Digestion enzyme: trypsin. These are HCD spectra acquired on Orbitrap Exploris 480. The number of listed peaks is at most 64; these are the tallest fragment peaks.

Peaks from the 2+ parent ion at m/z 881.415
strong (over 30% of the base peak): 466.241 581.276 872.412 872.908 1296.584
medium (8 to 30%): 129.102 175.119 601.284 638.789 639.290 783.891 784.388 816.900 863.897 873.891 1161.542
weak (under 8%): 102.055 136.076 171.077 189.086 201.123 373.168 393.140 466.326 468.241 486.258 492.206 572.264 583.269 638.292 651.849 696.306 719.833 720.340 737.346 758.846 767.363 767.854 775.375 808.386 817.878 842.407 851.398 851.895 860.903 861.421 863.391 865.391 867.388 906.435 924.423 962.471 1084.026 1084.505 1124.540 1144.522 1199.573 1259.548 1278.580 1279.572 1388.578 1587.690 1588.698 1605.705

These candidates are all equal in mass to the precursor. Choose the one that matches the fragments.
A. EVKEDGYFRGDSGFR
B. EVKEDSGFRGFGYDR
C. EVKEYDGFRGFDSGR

Answer A: EVKEDGYFRGDSGFR. Match counts for b and y ions: 13 for A, 10 for B and 9 for C.

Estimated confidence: 99%
Fragment annotation:
a1: 102.055
imm(Y): 136.076
y1: 175.119
a2: 201.123
y4: 466.241
b4-H2O: 468.241
b4: 486.258
y10-H2O²⁺: 572.264
y5: 581.276
b5-H2O: 583.269
b5: 601.284
y6: 638.292
y11²⁺: 638.789
y11²⁺+i: 639.290
y13-NH3²⁺: 758.846
y13²⁺: 767.363
y14-NH3²⁺: 808.386
y14²⁺: 816.900
precursor-H2O²⁺: 872.412
precursor-NH3²⁺: 872.908
y8-NH3: 924.423
b9: 1124.540
y10-NH3: 1144.522
y10: 1161.542
y11-NH3: 1259.548
b11-H2O: 1278.580
b11-NH3: 1279.572
b11: 1296.584
y12-NH3: 1388.578
b14: 1587.690
b14+i: 1588.698